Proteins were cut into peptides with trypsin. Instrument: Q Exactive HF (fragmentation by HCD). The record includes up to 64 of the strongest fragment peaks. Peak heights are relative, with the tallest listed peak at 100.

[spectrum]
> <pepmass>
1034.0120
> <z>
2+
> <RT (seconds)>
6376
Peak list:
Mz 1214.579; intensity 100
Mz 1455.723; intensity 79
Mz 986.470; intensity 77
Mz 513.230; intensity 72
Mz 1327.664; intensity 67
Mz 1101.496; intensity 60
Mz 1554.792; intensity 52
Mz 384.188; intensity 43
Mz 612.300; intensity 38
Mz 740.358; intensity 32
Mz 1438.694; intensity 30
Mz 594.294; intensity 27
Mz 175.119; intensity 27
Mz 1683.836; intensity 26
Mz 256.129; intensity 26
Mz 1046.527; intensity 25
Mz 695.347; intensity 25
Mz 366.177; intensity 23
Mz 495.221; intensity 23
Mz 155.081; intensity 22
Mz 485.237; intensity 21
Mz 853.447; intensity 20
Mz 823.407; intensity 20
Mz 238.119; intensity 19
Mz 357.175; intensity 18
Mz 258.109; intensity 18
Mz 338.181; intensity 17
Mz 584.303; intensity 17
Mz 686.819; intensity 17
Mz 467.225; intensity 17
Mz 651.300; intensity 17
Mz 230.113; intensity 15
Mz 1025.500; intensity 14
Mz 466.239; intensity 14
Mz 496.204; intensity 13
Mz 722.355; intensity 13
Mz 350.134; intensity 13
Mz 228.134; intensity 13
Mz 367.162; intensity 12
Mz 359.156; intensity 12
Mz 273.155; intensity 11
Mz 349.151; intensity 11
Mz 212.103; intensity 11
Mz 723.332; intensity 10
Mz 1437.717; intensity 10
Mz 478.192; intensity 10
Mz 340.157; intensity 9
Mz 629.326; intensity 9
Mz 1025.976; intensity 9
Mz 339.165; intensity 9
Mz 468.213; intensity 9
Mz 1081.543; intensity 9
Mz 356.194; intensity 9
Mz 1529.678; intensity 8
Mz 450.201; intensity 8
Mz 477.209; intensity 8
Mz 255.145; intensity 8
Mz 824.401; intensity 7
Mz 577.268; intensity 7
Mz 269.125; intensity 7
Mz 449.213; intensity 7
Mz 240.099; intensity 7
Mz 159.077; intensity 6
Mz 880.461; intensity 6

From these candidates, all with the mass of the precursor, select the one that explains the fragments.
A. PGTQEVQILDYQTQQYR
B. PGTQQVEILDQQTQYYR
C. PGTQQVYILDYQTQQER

A - PGTQEVQILDYQTQQYR. A count of matched b and y ions gives 21 for A, 14 for B and 5 for C.

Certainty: 99%
Assigned peaks: 155.081 b2 | 159.077 int. GT | 175.119 y1 | 212.103 int. TQ-H2O | 228.134 a3 | 230.113 int. TQ | 238.119 b3-H2O | 240.099 int. QE-H2O | 256.129 b3 | 258.109 int. QE | 338.181 y2 | 339.165 int. QEV-H2O | 356.194 a4 | 357.175 int. QEV | 359.156 int. TQE | 366.177 b4-H2O | 367.162 b4-NH3 | 384.188 b4 | 449.213 y3-NH3 | 466.239 y3 | 485.237 a5 | 495.221 b5-H2O | 496.204 b5-NH3 | 513.230 b5 | 577.268 y4-NH3 | 584.303 a6 | 594.294 y4 | 612.300 b6 | 695.347 y5 | 723.332 b7-NH3 | 740.358 b7 | 823.407 y6 | 853.447 b8 | 986.470 y7 | 1025.500 p-NH3++ | 1081.543 b10 | 1101.496 y8 | 1214.579 y9 | 1327.664 y10 | 1437.717 y11-H2O | 1438.694 y11-NH3 | 1455.723 y11 | 1554.792 y12 | 1683.836 y13